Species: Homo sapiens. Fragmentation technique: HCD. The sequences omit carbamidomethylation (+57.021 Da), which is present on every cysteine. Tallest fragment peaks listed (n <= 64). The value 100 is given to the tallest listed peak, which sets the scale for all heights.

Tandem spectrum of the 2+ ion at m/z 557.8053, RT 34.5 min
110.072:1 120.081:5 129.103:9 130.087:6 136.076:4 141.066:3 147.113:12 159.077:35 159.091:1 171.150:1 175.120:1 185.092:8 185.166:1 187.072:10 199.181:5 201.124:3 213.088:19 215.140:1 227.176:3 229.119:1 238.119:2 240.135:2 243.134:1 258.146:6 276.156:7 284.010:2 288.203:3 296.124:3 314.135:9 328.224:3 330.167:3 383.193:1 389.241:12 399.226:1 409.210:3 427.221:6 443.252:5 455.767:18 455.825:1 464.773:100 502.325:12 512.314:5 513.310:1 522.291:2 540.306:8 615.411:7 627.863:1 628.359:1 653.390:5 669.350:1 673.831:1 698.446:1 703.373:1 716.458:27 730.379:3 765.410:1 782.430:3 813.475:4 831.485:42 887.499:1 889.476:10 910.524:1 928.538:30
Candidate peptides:
  DAPDTLLLEK: almost certain
Mass error: +3.8 ppm
Share of listed intensity explained: 85%
Backbone bonds with an ion: 8 of 9
Protein match: Geranylgeranyl transferase type-2 subunit beta (RABGGTB, P53611)
Residues: 13-22
Neutral mass: 1113.596 Da
Order not shown by the fragments: D1-A2
Identified fragments:
mz,ion
129.103,y1-H2O
130.087,y1-NH3
147.113,y1
159.077,a2
185.092,internal-PD-CO
187.072,b2
199.181,internal-LL-CO
213.088,internal-PD
215.140,internal-TL
227.176,internal-LL
243.134,internal-LE
258.146,y2-H2O
276.156,y2
296.124,internal-PDT-H2O
314.135,internal-PDT
328.224,internal-TLL
330.167,internal-DTL
389.241,y3
427.221,internal-PDTL
443.252,internal-DTLL
455.767,y8-H2O^2
464.773,y8^2
502.325,y4
540.306,internal-PDTLL
615.411,y5
653.390,internal-PDTLLL
698.446,y6-H2O
716.458,y6
813.475,y7-H2O
831.485,y7
910.524,y8-H2O
928.538,y8